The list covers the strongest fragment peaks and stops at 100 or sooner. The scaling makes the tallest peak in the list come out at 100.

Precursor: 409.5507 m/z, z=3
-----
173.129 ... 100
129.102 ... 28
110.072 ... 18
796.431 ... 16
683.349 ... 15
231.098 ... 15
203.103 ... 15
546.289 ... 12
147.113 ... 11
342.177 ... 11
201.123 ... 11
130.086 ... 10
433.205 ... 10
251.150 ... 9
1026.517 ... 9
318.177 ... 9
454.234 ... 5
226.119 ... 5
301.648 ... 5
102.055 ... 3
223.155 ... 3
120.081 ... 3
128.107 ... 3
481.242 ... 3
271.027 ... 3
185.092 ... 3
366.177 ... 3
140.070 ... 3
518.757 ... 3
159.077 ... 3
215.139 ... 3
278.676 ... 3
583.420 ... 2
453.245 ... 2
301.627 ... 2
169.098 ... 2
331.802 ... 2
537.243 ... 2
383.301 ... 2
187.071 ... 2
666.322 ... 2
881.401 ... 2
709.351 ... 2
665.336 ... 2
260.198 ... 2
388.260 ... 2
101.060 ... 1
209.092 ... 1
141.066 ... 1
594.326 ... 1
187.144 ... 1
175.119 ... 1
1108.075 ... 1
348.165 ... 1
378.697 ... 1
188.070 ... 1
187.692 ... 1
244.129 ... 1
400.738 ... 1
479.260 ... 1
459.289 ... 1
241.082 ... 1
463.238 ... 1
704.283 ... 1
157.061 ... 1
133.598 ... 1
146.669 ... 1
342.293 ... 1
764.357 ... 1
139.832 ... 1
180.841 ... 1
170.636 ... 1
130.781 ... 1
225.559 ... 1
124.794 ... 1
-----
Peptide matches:
- SLTELHLDGNK	99%
Mods: none; Chemical formula: C52H87N15O19; Precursor error: +0.0 ppm
Ion assignments:
147.113,y1
318.177,y3
433.205,y4
546.289,y5
683.349,y6
342.177,y6++
796.431,y7
463.238,y8++
1026.517,y9
201.123,b2
129.102,y1-H2O
130.086,y1-NH3
244.129,y2-NH3
665.336,y6-H2O
666.322,y6-NH3
454.234,y8-H2O++
173.129,a2
187.144,internal-LT-CO
203.103,internal-TE-CO
215.139,internal-LT
223.155,internal-LH-CO
231.098,internal-TE
251.150,internal-LH
366.177,internal-HLD
479.260,internal-LHLD
481.242,internal-TELH
102.055,immonium E
110.072,immonium H

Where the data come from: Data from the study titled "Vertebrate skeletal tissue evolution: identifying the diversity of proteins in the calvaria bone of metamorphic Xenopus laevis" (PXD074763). The sample under study is from Xenopus laevis. Conditions of this sample: material: calvaria bone (frontoparietal); time: stage NF60 (metamorphic tadpole). Peptides were produced with trypsin as the protease. Mass spectrometer used: Q Exactive HF-X. Fragment peaks have been charge-reduced to 1+ wherever their charge could be determined.